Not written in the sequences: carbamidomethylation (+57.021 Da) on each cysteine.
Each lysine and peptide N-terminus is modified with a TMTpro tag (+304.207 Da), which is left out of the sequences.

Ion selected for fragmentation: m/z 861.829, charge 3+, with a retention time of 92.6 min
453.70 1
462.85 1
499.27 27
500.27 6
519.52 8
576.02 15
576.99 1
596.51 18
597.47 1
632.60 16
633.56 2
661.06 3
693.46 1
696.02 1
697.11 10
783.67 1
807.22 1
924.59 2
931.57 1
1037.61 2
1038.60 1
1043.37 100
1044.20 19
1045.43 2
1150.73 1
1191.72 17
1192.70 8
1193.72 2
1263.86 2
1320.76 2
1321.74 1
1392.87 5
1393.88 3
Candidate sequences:
* VNTFSALLLEPYKPPSAQ (confidence 90%)
Modified residues: only the fixed ones | Chemical formula: C108[13C]14H193N23[15N]4O33 | Calculated monoisotopic mass: 2582.4605 Da | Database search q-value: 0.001 | Protein match: ATPase GET3 (GET3, O43681) | Position in protein: 331-348 | Observed mass: 2582.465 Da
Fragment assignments: y5 at 499.27 | b7 2+ at 519.52 | b8 2+ at 576.02 | y8 2+ at 596.51 | b9 2+ at 632.60 | y9 2+ at 661.06 | b10 2+ at 697.11 | b6 at 924.59 | y6 at 931.57 | b7 at 1037.61 | b7 13C at 1038.60 | b13 2+ at 1043.37 | b8 at 1150.73 | y8 at 1191.72 | y8 13C at 1192.70 | b9 at 1263.86 | y9 at 1320.76 | y9 13C at 1321.74 | b10 at 1392.87 | b10 13C at 1393.88

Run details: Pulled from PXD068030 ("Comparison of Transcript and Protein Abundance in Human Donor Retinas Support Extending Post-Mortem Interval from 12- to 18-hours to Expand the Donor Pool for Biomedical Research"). Organism(s): Homo sapiens. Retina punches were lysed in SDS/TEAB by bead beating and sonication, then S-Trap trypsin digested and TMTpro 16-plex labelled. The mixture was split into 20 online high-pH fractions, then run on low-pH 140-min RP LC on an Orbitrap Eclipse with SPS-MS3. Digestion of the proteins employed trypsin. Instrument = Orbitrap Eclipse; fragmentation = CID. Fragment m/z values are accurate only to about 0.5.